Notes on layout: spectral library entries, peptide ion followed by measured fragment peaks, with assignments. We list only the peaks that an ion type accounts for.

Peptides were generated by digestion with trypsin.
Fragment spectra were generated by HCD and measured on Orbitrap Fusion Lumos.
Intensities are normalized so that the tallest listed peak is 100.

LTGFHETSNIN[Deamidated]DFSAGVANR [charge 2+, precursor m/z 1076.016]
175.119	32	y1
254.150	20	b3-H2O
267.109	33	internal HE
342.157	13	internal GFH
360.200	13	y3
516.291	15	y5
528.294	29	a5
556.289	27	b5
657.336	17	y7-NH3
674.359	13	y7
685.332	30	b6
821.428	86	y8
866.898	12	y16²⁺
936.455	100	y9
987.455	17	b9
1051.482	92	y10
1100.544	12	b10
1164.569	24	y11
1278.610	16	y12
1365.643	35	y13
1449.669	12	y14-NH3
1466.690	53	y14
1578.719	15	y15-NH3
1595.733	31	y15
Estimated confidence: 99%

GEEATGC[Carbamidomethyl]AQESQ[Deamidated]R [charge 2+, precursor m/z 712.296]
187.071	28	b2
316.114	25	b3
387.151	27	b4
391.194	21	y3
488.200	48	b5
520.237	21	y4
554.738	13	y10²⁺
619.257	16	y11²⁺
619.759	24	y11²⁺ M+1
648.297	21	y5
703.284	76	precursor-H2O²⁺
719.332	30	y6
879.362	25	y7
936.385	100	y8
1033.386	16	b10
1037.431	67	y9
1108.468	28	y10
Estimated confidence: 95%

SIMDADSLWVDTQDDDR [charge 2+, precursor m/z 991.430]
159.092	11	imm. W
173.129	71	a2
175.119	40	y1
187.072	9	internal DA
201.124	42	b2
247.075	18	internal MD
274.104	6	internal ADS
290.147	45	y2
302.099	7	internal DAD
318.112	10	internal MDA
405.173	21	y3
433.140	18	internal MDAD
447.192	9	b4
648.259	7	y5
749.307	70	y6
847.307	7	y7-NH3
864.334	61	y7
963.403	62	y8
1149.483	100	y9
1262.566	25	y10
1349.600	37	y11
1464.625	24	y12
1535.666	15	y13
1650.691	12	y14
1781.728	8	y15
Estimated confidence: 99%

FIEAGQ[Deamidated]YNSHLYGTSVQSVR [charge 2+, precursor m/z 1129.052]
120.081	33	imm. F
136.076	19	imm. Y
175.119	32	y1
187.072	15	internal GQ[Deamidated]
201.087	9	internal EA
233.165	55	a2
258.109	13	internal EAG
261.160	28	b2
361.220	12	y3
390.204	15	b3
489.280	11	y4
675.381	18	y6
776.427	10	y7
833.449	68	y8
996.513	100	y9
1109.598	61	y10
1120.514	12	a10
1148.500	12	b10
1246.659	35	y11
1333.692	28	y12
1447.730	27	y13
1610.799	18	y14
1611.797	20	y14 M+1
1796.858	17	y16
Estimated confidence: 95%